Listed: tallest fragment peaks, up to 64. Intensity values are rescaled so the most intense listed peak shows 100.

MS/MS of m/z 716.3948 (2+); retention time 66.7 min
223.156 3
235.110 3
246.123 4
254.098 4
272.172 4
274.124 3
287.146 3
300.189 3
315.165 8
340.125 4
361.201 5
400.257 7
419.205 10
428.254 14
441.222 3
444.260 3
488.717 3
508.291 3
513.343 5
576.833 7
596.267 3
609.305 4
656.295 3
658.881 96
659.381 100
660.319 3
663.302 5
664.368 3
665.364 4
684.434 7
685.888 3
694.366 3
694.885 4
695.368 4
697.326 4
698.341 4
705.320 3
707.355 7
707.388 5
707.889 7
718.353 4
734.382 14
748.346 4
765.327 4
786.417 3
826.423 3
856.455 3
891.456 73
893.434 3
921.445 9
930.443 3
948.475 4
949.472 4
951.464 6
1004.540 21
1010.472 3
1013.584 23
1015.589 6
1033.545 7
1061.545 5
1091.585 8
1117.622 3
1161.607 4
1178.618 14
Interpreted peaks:
* 659.38 = y11++ M+1
* 658.88 = y11++
* 1013.58 = y9
* 419.21 = b3
* 576.83 = y10-NH3++
* 707.89 = p-H2O++ M+1
* 1061.55 = b9
* 707.39 = p-H2O++
* 272.17 = y2
* 748.35 = b6
* 235.11 = a2
Call: DFRPTMLSIVPR (confidence 99%)
PTMs: none; Precursor error: +3.2 ppm; Intensity explained: 44%; Backbone bonds with an ion: 5 of 11; Observed mass: 1430.775 Da; Order not shown by the fragments: F2-R3, P4-M6, L7-I9, P11-R12

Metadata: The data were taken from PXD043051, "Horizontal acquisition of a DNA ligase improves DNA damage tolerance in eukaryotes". Origin (species): Adineta vaga. Conditions of this sample: material: whole animal soluble protein extract. Proteins were proteolysed with trypsin. Instrument = timsTOF Pro.